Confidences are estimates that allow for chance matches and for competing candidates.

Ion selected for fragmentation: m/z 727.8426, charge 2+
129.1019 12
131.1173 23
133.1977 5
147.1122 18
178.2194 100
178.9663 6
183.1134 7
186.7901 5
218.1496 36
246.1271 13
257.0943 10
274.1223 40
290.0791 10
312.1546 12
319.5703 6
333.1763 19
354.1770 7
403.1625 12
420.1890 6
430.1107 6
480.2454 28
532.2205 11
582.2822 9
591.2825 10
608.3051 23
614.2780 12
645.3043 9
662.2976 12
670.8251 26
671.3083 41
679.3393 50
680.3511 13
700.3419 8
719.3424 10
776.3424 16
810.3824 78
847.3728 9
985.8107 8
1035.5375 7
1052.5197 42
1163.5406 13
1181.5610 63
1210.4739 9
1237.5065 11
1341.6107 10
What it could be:
#1 LC[+57.0215]EK[+114.0429]MAQFDAK - 0.99
PTMs: carbamidomethylation on C2 and a diglycine remnant of ubiquitin on K4
Calculated monoisotopic mass: 1453.6694 Da
Explained intensity: 65%
Backbone bonds with an ion: 10 of 10
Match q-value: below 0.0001
Protein match: Elongation factor 1-gamma (EEF1G, P26641)
Neutral mass: 1453.671 Da
Order not fixed by the main ion series: none
Interpreted peaks: 810.3824 = y7 | 1181.5610 = y9 | 679.3393 = y6 | 1052.5197 = y8 | 671.3083 = y10++ | 274.1223 = b2 | 218.1496 = y2 | 480.2454 = y4 | 608.3051 = y5 | 333.1763 = y3 | 147.1122 = y1 | 776.3424 = b5 | 246.1271 = a2 | 1163.5406 = y9-H2O | 403.1625 = b3 | 129.1019 = y1-H2O | 662.2976 = y10-H2O++ | 532.2205 = int C[+57.0215]EK[+114.0429] | 591.2825 = y9++ | 290.0791 = int C[+57.0215]E | 645.3043 = b4 | 582.2822 = y9-H2O++ | 847.3728 = b6

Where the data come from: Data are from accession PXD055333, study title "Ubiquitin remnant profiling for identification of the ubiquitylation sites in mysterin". Source organism: Homo sapiens. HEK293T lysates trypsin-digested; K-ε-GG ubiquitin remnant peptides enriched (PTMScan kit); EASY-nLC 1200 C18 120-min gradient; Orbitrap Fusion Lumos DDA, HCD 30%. Sample conditions: strain: HEK293T; material: cells; genotype: mysterin RING finger and RZ finger mutant (H4014N/H4509A) overexpression; extract: K-ε-GG ubiquitin remnant peptide enrichment. Proteolysis was carried out with trypsin. MS/MS on Orbitrap Fusion Lumos, fragmentation by HCD.